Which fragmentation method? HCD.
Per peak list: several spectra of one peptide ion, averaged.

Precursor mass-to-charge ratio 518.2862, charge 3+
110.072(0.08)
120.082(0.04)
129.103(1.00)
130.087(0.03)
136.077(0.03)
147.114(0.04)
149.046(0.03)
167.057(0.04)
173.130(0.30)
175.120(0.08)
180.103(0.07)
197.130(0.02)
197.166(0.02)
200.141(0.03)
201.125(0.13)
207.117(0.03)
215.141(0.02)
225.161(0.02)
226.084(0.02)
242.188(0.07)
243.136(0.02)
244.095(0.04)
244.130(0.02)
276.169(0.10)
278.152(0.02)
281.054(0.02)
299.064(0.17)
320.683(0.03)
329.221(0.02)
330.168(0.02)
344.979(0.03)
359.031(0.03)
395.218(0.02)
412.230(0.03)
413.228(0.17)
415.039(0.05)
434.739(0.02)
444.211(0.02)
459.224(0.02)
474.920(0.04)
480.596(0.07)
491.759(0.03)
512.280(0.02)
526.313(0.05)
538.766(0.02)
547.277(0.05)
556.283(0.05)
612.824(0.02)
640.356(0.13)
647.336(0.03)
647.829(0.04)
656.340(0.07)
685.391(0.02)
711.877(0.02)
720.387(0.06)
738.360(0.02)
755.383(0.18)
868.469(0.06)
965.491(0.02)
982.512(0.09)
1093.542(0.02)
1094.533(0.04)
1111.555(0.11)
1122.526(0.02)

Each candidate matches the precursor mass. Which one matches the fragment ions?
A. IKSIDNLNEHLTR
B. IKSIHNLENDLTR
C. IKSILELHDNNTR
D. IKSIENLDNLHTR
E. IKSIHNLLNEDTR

Candidate D: IKSIENLDNLHTR.

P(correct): 99%
Marked peaks: y1 at 175.120, y2 at 276.169, y3 at 413.228, y3++ at 207.117, y4 at 526.313, y5 at 640.356, y5++ at 320.683, y6 at 755.383, y7 at 868.469, y7++ at 434.739, y8 at 982.512, y8++ at 491.759, y9 at 1111.555, y9++ at 556.283, y10++ at 612.824, y11++ at 656.340, y12++ at 720.387, y12+++ at 480.596, b2 at 242.188, b3 at 329.221, b6 at 685.391, y3-H2O at 395.218, y6-NH3 at 738.360, y8-NH3 at 965.491, y9-H2O at 1093.542, y9-NH3 at 1094.533, y9-H2O++ at 547.277, y11-H2O++ at 647.336, y11-NH3++ at 647.829, y12-NH3++ at 711.877, b2-NH3 at 225.161, internal SI-CO at 173.130, internal SI at 201.125, internal IE-CO at 215.141, internal EN-H2O at 226.084, internal IE at 243.136, internal EN at 244.095, internal SIE at 330.168, internal SIEN at 444.211, immonium H at 110.072